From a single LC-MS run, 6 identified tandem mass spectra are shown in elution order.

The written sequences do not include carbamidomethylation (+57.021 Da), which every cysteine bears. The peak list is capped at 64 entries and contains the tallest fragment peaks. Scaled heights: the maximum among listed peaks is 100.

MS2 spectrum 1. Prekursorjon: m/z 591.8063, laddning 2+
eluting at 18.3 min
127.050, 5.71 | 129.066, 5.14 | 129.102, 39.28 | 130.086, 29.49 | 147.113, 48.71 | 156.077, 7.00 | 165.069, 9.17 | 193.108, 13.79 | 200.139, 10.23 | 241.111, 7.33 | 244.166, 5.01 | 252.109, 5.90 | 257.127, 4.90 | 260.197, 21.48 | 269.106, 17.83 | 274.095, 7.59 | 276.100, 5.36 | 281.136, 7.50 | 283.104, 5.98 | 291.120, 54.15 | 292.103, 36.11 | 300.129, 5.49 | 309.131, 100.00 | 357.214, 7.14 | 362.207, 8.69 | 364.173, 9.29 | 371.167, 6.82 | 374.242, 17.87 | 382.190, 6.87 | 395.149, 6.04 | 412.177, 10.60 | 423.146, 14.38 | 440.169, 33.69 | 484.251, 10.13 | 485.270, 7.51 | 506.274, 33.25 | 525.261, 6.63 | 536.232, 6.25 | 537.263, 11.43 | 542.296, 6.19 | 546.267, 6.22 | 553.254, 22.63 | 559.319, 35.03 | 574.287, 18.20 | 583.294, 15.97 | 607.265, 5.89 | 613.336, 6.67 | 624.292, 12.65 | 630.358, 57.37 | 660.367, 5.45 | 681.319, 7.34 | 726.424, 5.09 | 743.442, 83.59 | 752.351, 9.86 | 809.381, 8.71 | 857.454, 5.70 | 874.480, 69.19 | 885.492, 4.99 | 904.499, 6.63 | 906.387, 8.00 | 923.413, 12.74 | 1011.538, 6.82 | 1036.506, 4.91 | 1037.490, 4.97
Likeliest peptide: GNHMLAGQNLK (prob. 99%)
Modified residues: none | Elemental formula: C49H83N17O15S | Error: +0.4 ppm | Matched intensity: 84% | Source protein: FKBP-type peptidyl-prolyl cis-trans isomerase SlyD (slyD, P0A9L1) | Species: Escherichia coli | Measured neutral mass: 1181.598 Da | Termini: one end was not made by the enzyme
Assigned peaks:
127.050, 5.71 unassigned | 129.066, 5.14 int(AG) | 129.102, 39.28 y1-H2O | 130.086, 29.49 y1-NH3 | 147.113, 48.71 y1 | 156.077, 7.00 unassigned | 165.069, 9.17 unassigned | 193.108, 13.79 unassigned | 200.139, 10.23 unassigned | 241.111, 7.33 int(HM-CO) | 244.166, 5.01 unassigned | 252.109, 5.90 int(NH) | 257.127, 4.90 int(AGQ) | 260.197, 21.48 y2 | 269.106, 17.83 int(HM) | 274.095, 7.59 unassigned | 276.100, 5.36 unassigned | 281.136, 7.50 a3 | 283.104, 5.98 unassigned | 291.120, 54.15 b3-H2O | 292.103, 36.11 b3-NH3 | 300.129, 5.49 int(GQN) | 309.131, 100.00 b3 | 357.214, 7.14 y3-NH3 | 362.207, 8.69 unassigned | 364.173, 9.29 unassigned | 371.167, 6.82 int(AGQN) | 374.242, 17.87 y3 | 382.190, 6.87 int(HML) | 395.149, 6.04 unassigned | 412.177, 10.60 a4 | 423.146, 14.38 b4-NH3 | 440.169, 33.69 b4 | 484.251, 10.13 unassigned | 485.270, 7.51 y4-NH3 | 506.274, 33.25 y9^2 | 525.261, 6.63 a5 | 536.232, 6.25 b5-NH3 | 537.263, 11.43 unassigned | 542.296, 6.19 y5-NH3 | 546.267, 6.22 unassigned | 553.254, 22.63 b5 | 559.319, 35.03 y5 | 574.287, 18.20 unassigned | 583.294, 15.97 precursor-NH3^2 | 607.265, 5.89 b6-NH3 | 613.336, 6.67 y6-NH3 | 624.292, 12.65 b6 | 630.358, 57.37 y6 | 660.367, 5.45 unassigned | 681.319, 7.34 b7 | 726.424, 5.09 unassigned | 743.442, 83.59 y7 | 752.351, 9.86 unassigned | 809.381, 8.71 b8 | 857.454, 5.70 y8-NH3 | 874.480, 69.19 y8 | 885.492, 4.99 unassigned | 904.499, 6.63 unassigned | 906.387, 8.00 b9-NH3 | 923.413, 12.74 b9 | 1011.538, 6.82 y9 | 1036.506, 4.91 b10 | 1037.490, 4.97 unassigned

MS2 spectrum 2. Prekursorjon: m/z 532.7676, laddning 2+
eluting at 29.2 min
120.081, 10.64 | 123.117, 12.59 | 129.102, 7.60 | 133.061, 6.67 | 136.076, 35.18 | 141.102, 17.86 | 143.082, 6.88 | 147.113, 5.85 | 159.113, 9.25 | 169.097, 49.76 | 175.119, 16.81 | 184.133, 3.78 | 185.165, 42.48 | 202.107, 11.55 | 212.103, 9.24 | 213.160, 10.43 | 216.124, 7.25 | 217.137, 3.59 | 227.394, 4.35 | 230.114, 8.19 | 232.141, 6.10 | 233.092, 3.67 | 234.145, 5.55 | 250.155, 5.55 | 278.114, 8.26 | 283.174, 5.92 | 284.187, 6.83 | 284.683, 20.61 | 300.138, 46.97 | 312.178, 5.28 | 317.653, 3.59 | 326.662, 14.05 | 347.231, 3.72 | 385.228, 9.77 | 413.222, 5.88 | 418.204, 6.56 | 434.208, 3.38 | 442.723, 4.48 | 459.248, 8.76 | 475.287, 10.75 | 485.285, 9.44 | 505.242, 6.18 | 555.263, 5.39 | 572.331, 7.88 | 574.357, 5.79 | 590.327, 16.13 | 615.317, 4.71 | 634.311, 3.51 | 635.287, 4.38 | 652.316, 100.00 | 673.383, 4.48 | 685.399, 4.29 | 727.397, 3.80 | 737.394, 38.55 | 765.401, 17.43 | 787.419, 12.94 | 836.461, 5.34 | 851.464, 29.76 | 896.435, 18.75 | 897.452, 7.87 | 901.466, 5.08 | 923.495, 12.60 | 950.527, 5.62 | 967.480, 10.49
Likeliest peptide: PAMLPHGEGR (prob. 99%)
Modified residues: none | Elemental formula: C45H73N15O13S | Error: -2.5 ppm | Matched intensity: 42% | Source protein: Uncharacterized oxidoreductase YbbO (ybbO, P0AFP4) | Species: Escherichia coli | Measured neutral mass: 1063.521 Da | Termini: one end was not made by the enzyme
Assigned peaks:
120.081, 10.64 unassigned | 123.117, 12.59 unassigned | 129.102, 7.60 unassigned | 133.061, 6.67 unassigned | 136.076, 35.18 unassigned | 141.102, 17.86 a2 | 143.082, 6.88 unassigned | 147.113, 5.85 unassigned | 159.113, 9.25 unassigned | 169.097, 49.76 b2 | 175.119, 16.81 y1 | 184.133, 3.78 unassigned | 185.165, 42.48 unassigned | 202.107, 11.55 unassigned | 212.103, 9.24 unassigned | 213.160, 10.43 unassigned | 216.124, 7.25 unassigned | 217.137, 3.59 unassigned | 227.394, 4.35 unassigned | 230.114, 8.19 unassigned | 232.141, 6.10 y2 | 233.092, 3.67 unassigned | 234.145, 5.55 unassigned | 250.155, 5.55 unassigned | 278.114, 8.26 unassigned | 283.174, 5.92 unassigned | 284.187, 6.83 unassigned | 284.683, 20.61 unassigned | 300.138, 46.97 b3 | 312.178, 5.28 unassigned | 317.653, 3.59 y6-H2O^2 | 326.662, 14.05 y6^2 | 347.231, 3.72 unassigned | 385.228, 9.77 a4 | 413.222, 5.88 b4 | 418.204, 6.56 y4 | 434.208, 3.38 unassigned | 442.723, 4.48 unassigned | 459.248, 8.76 unassigned | 475.287, 10.75 unassigned | 485.285, 9.44 unassigned | 505.242, 6.18 unassigned | 555.263, 5.39 y5 | 572.331, 7.88 unassigned | 574.357, 5.79 unassigned | 590.327, 16.13 unassigned | 615.317, 4.71 unassigned | 634.311, 3.51 y6-H2O | 635.287, 4.38 y6-NH3 | 652.316, 100.00 y6 | 673.383, 4.48 unassigned | 685.399, 4.29 unassigned | 727.397, 3.80 unassigned | 737.394, 38.55 unassigned | 765.401, 17.43 y7 | 787.419, 12.94 unassigned | 836.461, 5.34 unassigned | 851.464, 29.76 unassigned | 896.435, 18.75 y8 | 897.452, 7.87 unassigned | 901.466, 5.08 unassigned | 923.495, 12.60 unassigned | 950.527, 5.62 unassigned | 967.480, 10.49 y9

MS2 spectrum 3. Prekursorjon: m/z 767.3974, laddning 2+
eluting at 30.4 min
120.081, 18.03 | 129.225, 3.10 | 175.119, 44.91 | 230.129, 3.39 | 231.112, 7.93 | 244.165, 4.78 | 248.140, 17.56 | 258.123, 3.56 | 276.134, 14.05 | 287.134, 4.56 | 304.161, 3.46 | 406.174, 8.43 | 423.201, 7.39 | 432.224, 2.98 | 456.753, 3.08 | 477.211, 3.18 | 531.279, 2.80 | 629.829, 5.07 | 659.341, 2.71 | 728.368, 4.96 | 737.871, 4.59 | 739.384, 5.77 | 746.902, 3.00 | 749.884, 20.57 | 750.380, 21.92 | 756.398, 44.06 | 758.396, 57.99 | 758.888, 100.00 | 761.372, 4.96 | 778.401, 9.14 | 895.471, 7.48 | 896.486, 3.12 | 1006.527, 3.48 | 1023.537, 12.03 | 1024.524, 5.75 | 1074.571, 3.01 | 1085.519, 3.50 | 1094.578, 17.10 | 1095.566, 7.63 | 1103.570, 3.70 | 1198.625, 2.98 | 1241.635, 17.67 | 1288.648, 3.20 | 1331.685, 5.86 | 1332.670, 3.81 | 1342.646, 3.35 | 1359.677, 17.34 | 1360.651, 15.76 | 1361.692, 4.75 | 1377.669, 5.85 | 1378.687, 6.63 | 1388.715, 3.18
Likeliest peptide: QFFAQRPQVQER (prob. 99%)
Modified residues: none | Elemental formula: C68H104N22O19 | Error: -3.0 ppm | Matched intensity: 75% | Source protein: GTP cyclohydrolase 1 (folE, P0A6T7) | Species: Escherichia coli | Measured neutral mass: 1532.780 Da | Termini: one end was not made by the enzyme
Assigned peaks:
120.081, 18.03 Imm-F | 129.225, 3.10 unassigned | 175.119, 44.91 y1 | 230.129, 3.39 unassigned | 231.112, 7.93 unassigned | 244.165, 4.78 unassigned | 248.140, 17.56 a2 | 258.123, 3.56 b2-H2O | 276.134, 14.05 b2 | 287.134, 4.56 y2-NH3 | 304.161, 3.46 y2 | 406.174, 8.43 b3-NH3 | 423.201, 7.39 b3 | 432.224, 2.98 y3 | 456.753, 3.08 y7^2 | 477.211, 3.18 b4-NH3 | 531.279, 2.80 y4 | 629.829, 5.07 y10^2 | 659.341, 2.71 y5 | 728.368, 4.96 unassigned | 737.871, 4.59 unassigned | 739.384, 5.77 y6-NH3 | 746.902, 3.00 unassigned | 749.884, 20.57 unassigned | 750.380, 21.92 unassigned | 756.398, 44.06 y6 | 758.396, 57.99 precursor-H2O^2 | 758.888, 100.00 precursor-NH3^2 | 761.372, 4.96 b6-NH3 | 778.401, 9.14 b6 | 895.471, 7.48 y7-NH3 | 896.486, 3.12 unassigned | 1006.527, 3.48 unassigned | 1023.537, 12.03 y8-NH3 | 1024.524, 5.75 unassigned | 1074.571, 3.01 unassigned | 1085.519, 3.50 unassigned | 1094.578, 17.10 y9-NH3 | 1095.566, 7.63 unassigned | 1103.570, 3.70 unassigned | 1198.625, 2.98 unassigned | 1241.635, 17.67 y10-NH3 | 1288.648, 3.20 unassigned | 1331.685, 5.86 a11 | 1332.670, 3.81 unassigned | 1342.646, 3.35 b11-NH3 | 1359.677, 17.34 b11 | 1360.651, 15.76 unassigned | 1361.692, 4.75 unassigned | 1377.669, 5.85 unassigned | 1378.687, 6.63 unassigned | 1388.715, 3.18 y11-NH3

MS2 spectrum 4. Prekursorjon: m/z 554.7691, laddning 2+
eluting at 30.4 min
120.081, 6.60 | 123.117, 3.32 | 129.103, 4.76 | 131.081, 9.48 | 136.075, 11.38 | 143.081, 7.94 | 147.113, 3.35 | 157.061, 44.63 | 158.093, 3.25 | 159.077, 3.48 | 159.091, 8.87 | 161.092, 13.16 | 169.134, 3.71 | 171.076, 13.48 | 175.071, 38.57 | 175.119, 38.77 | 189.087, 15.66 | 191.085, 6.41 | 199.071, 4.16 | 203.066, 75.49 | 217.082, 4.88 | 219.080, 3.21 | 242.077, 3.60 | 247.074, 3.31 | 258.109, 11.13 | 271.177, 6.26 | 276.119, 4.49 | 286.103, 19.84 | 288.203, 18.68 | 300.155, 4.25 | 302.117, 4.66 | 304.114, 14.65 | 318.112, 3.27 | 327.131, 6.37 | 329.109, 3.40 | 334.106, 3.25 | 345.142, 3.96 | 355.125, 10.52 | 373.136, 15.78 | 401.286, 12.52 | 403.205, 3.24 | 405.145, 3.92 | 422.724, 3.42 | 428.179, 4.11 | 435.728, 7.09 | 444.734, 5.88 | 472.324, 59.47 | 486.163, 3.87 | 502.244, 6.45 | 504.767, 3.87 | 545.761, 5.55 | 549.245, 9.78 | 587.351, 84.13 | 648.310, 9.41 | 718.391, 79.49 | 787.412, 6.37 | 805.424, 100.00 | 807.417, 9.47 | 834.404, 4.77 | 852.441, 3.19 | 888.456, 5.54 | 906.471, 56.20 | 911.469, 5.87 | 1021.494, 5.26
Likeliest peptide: SDTSMDAIIR (prob. 99%)
Modified residues: none | Elemental formula: C44H77N13O18S | Error: +0.6 ppm | Matched intensity: 77% | Source protein: 23S rRNA (guanine(745)-N(1))-methyltransferase (rlmA, P36999) | Species: Escherichia coli | Measured neutral mass: 1107.524 Da | Termini: one end was not made by the enzyme
Assigned peaks:
120.081, 6.60 unassigned | 123.117, 3.32 unassigned | 129.103, 4.76 unassigned | 131.081, 9.48 unassigned | 136.075, 11.38 unassigned | 143.081, 7.94 unassigned | 147.113, 3.35 unassigned | 157.061, 44.63 unassigned | 158.093, 3.25 y1-NH3 | 159.077, 3.48 unassigned | 159.091, 8.87 unassigned | 161.092, 13.16 int(TS-CO) | 169.134, 3.71 unassigned | 171.076, 13.48 int(TS-H2O) | 175.071, 38.57 a2 | 175.119, 38.77 y1 | 189.087, 15.66 int(TS) | 191.085, 6.41 int(SM-CO) | 199.071, 4.16 int(DT-H2O) | 203.066, 75.49 b2 | 217.082, 4.88 int(DT) | 219.080, 3.21 int(SM) | 242.077, 3.60 unassigned | 247.074, 3.31 int(MD) | 258.109, 11.13 unassigned | 271.177, 6.26 y2-NH3 | 276.119, 4.49 a3 | 286.103, 19.84 b3-H2O | 288.203, 18.68 y2 | 300.155, 4.25 int(DAI) | 302.117, 4.66 unassigned | 304.114, 14.65 b3 | 318.112, 3.27 int(MDA) | 327.131, 6.37 unassigned | 329.109, 3.40 unassigned | 334.106, 3.25 int(SMD) | 345.142, 3.96 unassigned | 355.125, 10.52 unassigned | 373.136, 15.78 b4-H2O | 401.286, 12.52 y3 | 403.205, 3.24 unassigned | 405.145, 3.92 int(SMDA) | 422.724, 3.42 unassigned | 428.179, 4.11 unassigned | 435.728, 7.09 unassigned | 444.734, 5.88 y8-H2O^2 | 472.324, 59.47 y4 | 486.163, 3.87 unassigned | 502.244, 6.45 y9-H2O^2 | 504.767, 3.87 unassigned | 545.761, 5.55 precursor-H2O^2 | 549.245, 9.78 unassigned | 587.351, 84.13 y5 | 648.310, 9.41 unassigned | 718.391, 79.49 y6 | 787.412, 6.37 y7-H2O | 805.424, 100.00 y7 | 807.417, 9.47 unassigned | 834.404, 4.77 unassigned | 852.441, 3.19 unassigned | 888.456, 5.54 y8-H2O | 906.471, 56.20 y8 | 911.469, 5.87 unassigned | 1021.494, 5.26 y9

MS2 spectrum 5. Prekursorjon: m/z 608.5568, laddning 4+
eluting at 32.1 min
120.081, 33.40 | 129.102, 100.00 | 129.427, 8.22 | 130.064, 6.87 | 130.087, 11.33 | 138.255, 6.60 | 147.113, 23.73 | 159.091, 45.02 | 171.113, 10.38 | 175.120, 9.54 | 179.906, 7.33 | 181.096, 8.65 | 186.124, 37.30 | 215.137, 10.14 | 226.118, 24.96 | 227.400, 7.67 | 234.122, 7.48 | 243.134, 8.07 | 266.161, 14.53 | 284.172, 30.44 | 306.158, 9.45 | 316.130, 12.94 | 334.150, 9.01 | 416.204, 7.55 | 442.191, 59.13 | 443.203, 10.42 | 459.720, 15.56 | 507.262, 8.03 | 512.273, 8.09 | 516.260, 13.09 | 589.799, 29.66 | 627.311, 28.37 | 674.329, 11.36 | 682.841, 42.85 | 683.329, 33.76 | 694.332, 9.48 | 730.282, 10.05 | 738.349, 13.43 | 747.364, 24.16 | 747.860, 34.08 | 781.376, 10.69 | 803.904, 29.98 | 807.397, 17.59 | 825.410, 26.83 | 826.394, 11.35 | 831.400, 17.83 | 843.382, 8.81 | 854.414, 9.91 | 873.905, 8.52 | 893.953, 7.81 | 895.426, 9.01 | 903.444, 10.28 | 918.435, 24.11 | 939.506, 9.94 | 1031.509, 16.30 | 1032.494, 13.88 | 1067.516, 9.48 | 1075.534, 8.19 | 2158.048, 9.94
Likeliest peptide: GKPQTDPTLEWFLSHCHIHK (prob. 99%)
Modified residues: only the fixed ones | Elemental formula: C110H163N31O30S | Error: +3.2 ppm | Matched intensity: 77% | Source protein: cAMP-activated global transcriptional regulator CRP (crp, P0ACK0) | Species: Escherichia coli | Measured neutral mass: 2430.198 Da | Termini: one end was not made by the enzyme
Assigned peaks:
120.081, 33.40 Imm-F | 129.102, 100.00 y1-H2O | 129.427, 8.22 unassigned | 130.064, 6.87 unassigned | 130.087, 11.33 y1-NH3 | 138.255, 6.60 unassigned | 147.113, 23.73 y1 | 159.091, 45.02 Imm-W | 171.113, 10.38 unassigned | 175.120, 9.54 unassigned | 179.906, 7.33 unassigned | 181.096, 8.65 unassigned | 186.124, 37.30 b2 | 215.137, 10.14 int(TL) | 226.118, 24.96 int(PQ) | 227.400, 7.67 unassigned | 234.122, 7.48 unassigned | 243.134, 8.07 int(LE) | 266.161, 14.53 y2-H2O | 284.172, 30.44 y2 | 306.158, 9.45 unassigned | 316.130, 12.94 int(EW) | 334.150, 9.01 unassigned | 416.204, 7.55 y6^2 | 442.191, 59.13 int(PQTD) | 443.203, 10.42 unassigned | 459.720, 15.56 y7^2 | 507.262, 8.03 y8-H2O^2 | 512.273, 8.09 b5 | 516.260, 13.09 y8^2 | 589.799, 29.66 y9^2 | 627.311, 28.37 b6 | 674.329, 11.36 y16^3 | 682.841, 42.85 y10^2 | 683.329, 33.76 unassigned | 694.332, 9.48 y5 | 730.282, 10.05 unassigned | 738.349, 13.43 y11-H2O^2 | 747.364, 24.16 y11^2 | 747.860, 34.08 y11^2+i | 781.376, 10.69 unassigned | 803.904, 29.98 y12^2 | 807.397, 17.59 b8-H2O | 825.410, 26.83 b8 | 826.394, 11.35 unassigned | 831.400, 17.83 y6 | 843.382, 8.81 unassigned | 854.414, 9.91 y13^2 | 873.905, 8.52 unassigned | 893.953, 7.81 y14-H2O^2 | 895.426, 9.01 unassigned | 903.444, 10.28 unassigned | 918.435, 24.11 y7 | 939.506, 9.94 unassigned | 1031.509, 16.30 y8 | 1032.494, 13.88 unassigned | 1067.516, 9.48 b10 | 1075.534, 8.19 unassigned | 2158.048, 9.94 unassigned

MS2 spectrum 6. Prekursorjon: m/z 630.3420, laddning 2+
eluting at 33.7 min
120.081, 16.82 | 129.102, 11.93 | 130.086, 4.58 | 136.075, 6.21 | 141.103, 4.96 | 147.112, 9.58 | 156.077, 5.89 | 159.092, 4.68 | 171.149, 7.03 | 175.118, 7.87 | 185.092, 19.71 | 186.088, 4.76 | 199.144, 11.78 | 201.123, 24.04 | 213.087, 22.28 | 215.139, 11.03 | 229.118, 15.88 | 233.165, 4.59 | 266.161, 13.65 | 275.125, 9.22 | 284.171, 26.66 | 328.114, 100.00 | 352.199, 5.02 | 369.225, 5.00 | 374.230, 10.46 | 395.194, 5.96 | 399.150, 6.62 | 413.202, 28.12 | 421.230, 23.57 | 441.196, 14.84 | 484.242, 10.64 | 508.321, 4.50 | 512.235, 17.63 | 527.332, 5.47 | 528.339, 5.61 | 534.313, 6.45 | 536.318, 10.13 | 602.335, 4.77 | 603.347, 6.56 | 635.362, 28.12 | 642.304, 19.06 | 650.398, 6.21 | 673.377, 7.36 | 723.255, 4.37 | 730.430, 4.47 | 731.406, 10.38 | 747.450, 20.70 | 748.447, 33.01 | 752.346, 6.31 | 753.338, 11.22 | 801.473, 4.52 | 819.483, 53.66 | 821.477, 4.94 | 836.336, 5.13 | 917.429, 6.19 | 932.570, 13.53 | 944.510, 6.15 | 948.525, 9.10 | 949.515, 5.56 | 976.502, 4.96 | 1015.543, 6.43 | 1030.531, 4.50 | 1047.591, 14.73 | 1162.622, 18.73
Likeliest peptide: PDDIAITLHHK (prob. 99%)
Modified residues: none | Elemental formula: C56H90N16O17 | Error: +2.0 ppm | Matched intensity: 67% | Source protein: Bifunctional polymyxin resistance protein ArnA (arnA, Q8XDZ3) | Species: Escherichia coli | Measured neutral mass: 1258.669 Da | Termini: one end was not made by the enzyme
Assigned peaks:
120.081, 16.82 unassigned | 129.102, 11.93 y1-H2O | 130.086, 4.58 y1-NH3 | 136.075, 6.21 unassigned | 141.103, 4.96 unassigned | 147.112, 9.58 y1 | 156.077, 5.89 unassigned | 159.092, 4.68 unassigned | 171.149, 7.03 unassigned | 175.118, 7.87 unassigned | 185.092, 19.71 a2 | 186.088, 4.76 unassigned | 199.144, 11.78 unassigned | 201.123, 24.04 int(DI-CO) | 213.087, 22.28 b2 | 215.139, 11.03 int(IT) | 229.118, 15.88 int(DI) | 233.165, 4.59 unassigned | 266.161, 13.65 y2-H2O | 275.125, 9.22 int(HH) | 284.171, 26.66 y2 | 328.114, 100.00 b3 | 352.199, 5.02 int(TLH) | 369.225, 5.00 unassigned | 374.230, 10.46 unassigned | 395.194, 5.96 unassigned | 399.150, 6.62 unassigned | 413.202, 28.12 a4 | 421.230, 23.57 y3 | 441.196, 14.84 b4 | 484.242, 10.64 a5 | 508.321, 4.50 unassigned | 512.235, 17.63 b5 | 527.332, 5.47 unassigned | 528.339, 5.61 unassigned | 534.313, 6.45 y4 | 536.318, 10.13 unassigned | 602.335, 4.77 unassigned | 603.347, 6.56 unassigned | 635.362, 28.12 y5 | 642.304, 19.06 unassigned | 650.398, 6.21 unassigned | 673.377, 7.36 unassigned | 723.255, 4.37 unassigned | 730.430, 4.47 y6-H2O | 731.406, 10.38 unassigned | 747.450, 20.70 unassigned | 748.447, 33.01 y6 | 752.346, 6.31 unassigned | 753.338, 11.22 unassigned | 801.473, 4.52 y7-H2O | 819.483, 53.66 y7 | 821.477, 4.94 unassigned | 836.336, 5.13 unassigned | 917.429, 6.19 unassigned | 932.570, 13.53 y8 | 944.510, 6.15 unassigned | 948.525, 9.10 unassigned | 949.515, 5.56 unassigned | 976.502, 4.96 b9 | 1015.543, 6.43 unassigned | 1030.531, 4.50 unassigned | 1047.591, 14.73 y9 | 1162.622, 18.73 y10

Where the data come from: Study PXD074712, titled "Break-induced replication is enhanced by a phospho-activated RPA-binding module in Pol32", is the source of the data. Species in the dataset: Escherichia coli and Saccharomyces cerevisiae. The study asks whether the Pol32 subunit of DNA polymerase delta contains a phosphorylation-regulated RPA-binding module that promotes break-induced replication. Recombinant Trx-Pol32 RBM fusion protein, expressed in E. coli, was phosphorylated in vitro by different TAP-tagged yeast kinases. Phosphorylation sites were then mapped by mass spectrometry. The sample: material: recombinant Trx-Pol32 RBM (aa 248-264) fusion protein expressed in E. coli; treatment: in vitro kinase reaction with TAP-tagged Cdc7. Proteolysis was carried out with trypsin. The measurements used Orbitrap Exploris 480 as the mass spectrometer and HCD for fragmentation.